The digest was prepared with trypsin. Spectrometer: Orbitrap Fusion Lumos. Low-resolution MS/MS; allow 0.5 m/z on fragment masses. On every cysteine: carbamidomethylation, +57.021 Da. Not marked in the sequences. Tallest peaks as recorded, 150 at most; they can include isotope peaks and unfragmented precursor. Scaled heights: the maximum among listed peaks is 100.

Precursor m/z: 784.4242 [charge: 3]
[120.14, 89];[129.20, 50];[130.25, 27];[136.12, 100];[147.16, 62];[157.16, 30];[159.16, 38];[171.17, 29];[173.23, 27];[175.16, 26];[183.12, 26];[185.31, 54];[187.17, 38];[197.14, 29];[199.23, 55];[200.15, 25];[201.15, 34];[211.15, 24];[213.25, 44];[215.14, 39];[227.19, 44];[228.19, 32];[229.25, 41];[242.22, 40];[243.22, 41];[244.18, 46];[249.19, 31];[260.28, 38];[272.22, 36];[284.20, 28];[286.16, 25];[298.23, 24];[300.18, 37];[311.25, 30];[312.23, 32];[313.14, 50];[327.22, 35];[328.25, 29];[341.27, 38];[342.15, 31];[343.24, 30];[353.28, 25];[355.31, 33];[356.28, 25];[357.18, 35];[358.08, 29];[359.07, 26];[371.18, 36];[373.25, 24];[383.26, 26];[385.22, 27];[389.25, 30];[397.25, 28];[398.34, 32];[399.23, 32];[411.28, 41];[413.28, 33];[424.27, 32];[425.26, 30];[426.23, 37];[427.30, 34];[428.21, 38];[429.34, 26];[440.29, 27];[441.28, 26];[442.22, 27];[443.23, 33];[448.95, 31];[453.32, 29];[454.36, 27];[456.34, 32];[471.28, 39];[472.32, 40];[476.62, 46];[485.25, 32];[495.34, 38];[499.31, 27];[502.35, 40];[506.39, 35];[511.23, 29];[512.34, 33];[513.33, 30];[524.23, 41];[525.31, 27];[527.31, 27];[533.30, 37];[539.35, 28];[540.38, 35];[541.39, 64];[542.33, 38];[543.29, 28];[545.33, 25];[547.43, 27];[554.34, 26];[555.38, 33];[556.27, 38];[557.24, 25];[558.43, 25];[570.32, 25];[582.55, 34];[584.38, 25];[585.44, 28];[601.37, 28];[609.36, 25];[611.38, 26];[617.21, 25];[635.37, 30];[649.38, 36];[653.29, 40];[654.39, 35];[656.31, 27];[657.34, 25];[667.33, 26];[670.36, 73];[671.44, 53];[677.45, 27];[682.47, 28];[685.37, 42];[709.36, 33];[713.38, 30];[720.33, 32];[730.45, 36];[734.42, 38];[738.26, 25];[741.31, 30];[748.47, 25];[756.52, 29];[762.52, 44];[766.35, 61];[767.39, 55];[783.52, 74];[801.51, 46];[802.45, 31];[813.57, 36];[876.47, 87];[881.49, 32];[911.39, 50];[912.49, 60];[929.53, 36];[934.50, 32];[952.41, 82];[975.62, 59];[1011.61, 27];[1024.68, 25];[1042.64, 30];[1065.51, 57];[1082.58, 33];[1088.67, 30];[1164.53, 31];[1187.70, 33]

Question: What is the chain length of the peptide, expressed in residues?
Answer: It contains 21 residues.

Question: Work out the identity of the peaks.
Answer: [(147.16, "y1"), (260.28, "y2"), (373.25, "y3"), (502.35, "y4"), (649.38, "y5"), (762.52, "y6"), (876.47, "y7"), (975.62, "y8"), (1088.67, "y9"), (1187.70, "y10"), (424.27, "b3"), (539.35, "b4"), (709.36, "b6"), (766.35, "b7"), (952.41, "b9"), (1065.51, "b10"), (533.30, "b10++"), (1164.53, "b11"), (242.22, "y2-H2O"), (249.19, "a2"), (511.23, "a4"), (136.12, "Imm-Y")]

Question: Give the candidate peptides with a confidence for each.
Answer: YIM[Oxidation]DGIGDALVVLVNLM[Oxidation]ELIK
Confidence in the match: 99%
Other possibilities: n/a

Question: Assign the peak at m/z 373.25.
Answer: Peak m/z 373.25 -> y3: the last 3 residues (LIK), charge 1+.

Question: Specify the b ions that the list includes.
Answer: b3, b4, b6, b7, b9, b10 and b11.